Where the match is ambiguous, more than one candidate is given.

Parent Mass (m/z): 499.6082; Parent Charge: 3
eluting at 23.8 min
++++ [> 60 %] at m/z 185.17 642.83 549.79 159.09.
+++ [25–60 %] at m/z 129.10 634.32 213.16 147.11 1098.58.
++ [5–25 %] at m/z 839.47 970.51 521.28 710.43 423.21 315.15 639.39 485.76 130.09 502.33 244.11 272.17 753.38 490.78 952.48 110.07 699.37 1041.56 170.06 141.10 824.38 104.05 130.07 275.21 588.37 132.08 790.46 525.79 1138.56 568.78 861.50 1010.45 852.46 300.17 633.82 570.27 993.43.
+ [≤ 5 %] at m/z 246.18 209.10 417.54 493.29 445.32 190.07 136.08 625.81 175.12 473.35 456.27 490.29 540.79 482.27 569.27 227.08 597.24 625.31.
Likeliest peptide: VLWGAMEAHGGLKK
Certainty: confident, 99%
Precursor error: +3.9 ppm; Matched intensity: 78%; Cleavages seen: 12 of 13; From protein: Lipoprotein (Celly_2271, F0RGA0); Position in protein: 66-79; Observed mass: 1495.803 Da
Matched peaks: 104.05 -> imm(M); 110.07 -> imm(H); 129.10 -> y1-H2O; 130.09 -> y1-NH3; 147.11 -> y1; 159.09 -> imm(W); 185.17 -> a2; 209.10 -> int(AH); 213.16 -> b2; 244.11 -> int(WG); 272.17 -> int(LW-CO); 275.21 -> y2; 300.17 -> int(LW); 315.15 -> int(WGA); 445.32 -> y4; 485.76 -> y9^2; 502.33 -> y5; 521.28 -> y10^2; 540.79 -> y11-H2O^2; 549.79 -> y11^2; 633.82 -> y12-H2O^2; 634.32 -> y12-NH3^2; 639.39 -> y6; 642.83 -> y12^2; 699.37 -> y13^2; 710.43 -> y7; 839.47 -> y8; 970.51 -> y9; 1041.56 -> y10; 1098.58 -> y11

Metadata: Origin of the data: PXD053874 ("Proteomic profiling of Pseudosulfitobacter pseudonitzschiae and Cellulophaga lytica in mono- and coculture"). Organisms in this study: Cellulophaga lytica and Pseudosulfitobacter pseudonitzschiae. The sample: material: cells from agar colonies; medium: RMAR agar (1.2% agar). Digestion was done with trypsin. These are HCD spectra acquired on Orbitrap Exploris 480.